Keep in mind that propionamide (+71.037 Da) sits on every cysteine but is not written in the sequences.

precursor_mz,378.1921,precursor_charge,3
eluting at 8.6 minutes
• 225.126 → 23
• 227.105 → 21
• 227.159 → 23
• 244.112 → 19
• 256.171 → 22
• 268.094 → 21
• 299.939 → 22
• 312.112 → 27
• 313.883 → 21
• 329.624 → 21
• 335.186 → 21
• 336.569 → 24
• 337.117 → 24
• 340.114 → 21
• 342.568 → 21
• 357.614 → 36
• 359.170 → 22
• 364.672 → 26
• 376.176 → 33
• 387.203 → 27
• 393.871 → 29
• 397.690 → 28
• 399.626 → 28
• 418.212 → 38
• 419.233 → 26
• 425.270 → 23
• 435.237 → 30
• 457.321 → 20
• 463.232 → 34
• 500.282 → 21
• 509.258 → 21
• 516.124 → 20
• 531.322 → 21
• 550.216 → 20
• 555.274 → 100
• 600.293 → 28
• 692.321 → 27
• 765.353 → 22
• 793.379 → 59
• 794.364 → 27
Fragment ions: 418.212 -> y3; 555.274 -> y4; 692.321 -> y5; 793.379 -> y6; 227.105 -> b2; 509.258 -> y8-H2O²⁺; 376.176 -> int. THH
Assignment: PEITHHCPK
P(correct): 98%
Other possibilities: none in contention
Theoretical neutral mass: 1131.5495 Da
Bonds covered: 5 of 8
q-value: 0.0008
Neutral mass: 1131.554 Da
Peptide ends: one end was not made by the enzyme
Order not shown by the fragments: P1-E2, C7-K9

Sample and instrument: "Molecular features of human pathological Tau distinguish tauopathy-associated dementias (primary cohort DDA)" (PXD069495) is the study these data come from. The sample was prepared from Homo sapiens. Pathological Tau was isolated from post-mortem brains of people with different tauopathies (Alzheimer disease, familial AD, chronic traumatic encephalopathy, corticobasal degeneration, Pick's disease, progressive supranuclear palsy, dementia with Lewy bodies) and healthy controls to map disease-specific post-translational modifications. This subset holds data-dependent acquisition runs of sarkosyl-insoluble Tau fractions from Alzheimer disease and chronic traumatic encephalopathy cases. Experimental condition: material: cerebral cortex; clinical group: Alzheimer disease; extract: sarkosyl-insoluble fraction. Protein digestion was performed with trypsin. MS instrument: timsTOF Pro.